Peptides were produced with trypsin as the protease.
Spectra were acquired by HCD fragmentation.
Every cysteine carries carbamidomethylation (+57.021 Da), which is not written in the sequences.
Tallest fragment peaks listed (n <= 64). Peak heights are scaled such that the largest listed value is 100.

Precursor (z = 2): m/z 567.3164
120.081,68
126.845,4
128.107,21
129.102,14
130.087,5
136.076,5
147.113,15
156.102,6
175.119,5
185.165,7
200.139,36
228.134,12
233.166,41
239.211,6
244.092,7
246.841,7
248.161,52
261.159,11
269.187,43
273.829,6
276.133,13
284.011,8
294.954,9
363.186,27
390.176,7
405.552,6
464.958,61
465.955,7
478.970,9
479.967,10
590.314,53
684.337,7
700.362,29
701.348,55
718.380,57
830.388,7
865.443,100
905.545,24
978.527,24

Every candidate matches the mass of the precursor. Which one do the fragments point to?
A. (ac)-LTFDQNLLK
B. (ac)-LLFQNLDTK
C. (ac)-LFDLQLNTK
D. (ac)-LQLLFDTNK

Best fit: B
Number of matched b and y ions: 3 for A, 9 for B, 4 for C and 4 for D.

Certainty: confident
Annotation: y1 (147.113), y2 (248.161), y3 (363.186), y5 (590.314), y6 (718.380), y7 (865.443), y8 (978.527), b1 (156.102), b2 (269.187), y1-H2O (129.102), y1-NH3 (130.087), y6-H2O (700.362), y6-NH3 (701.348), a1 (128.107), internal-NL-CO (200.139), internal-NL (228.134), internal-LF-CO (233.166), internal-LF (261.159), internal-FQ (276.133), internal-FQN (390.176), imm. F (120.081)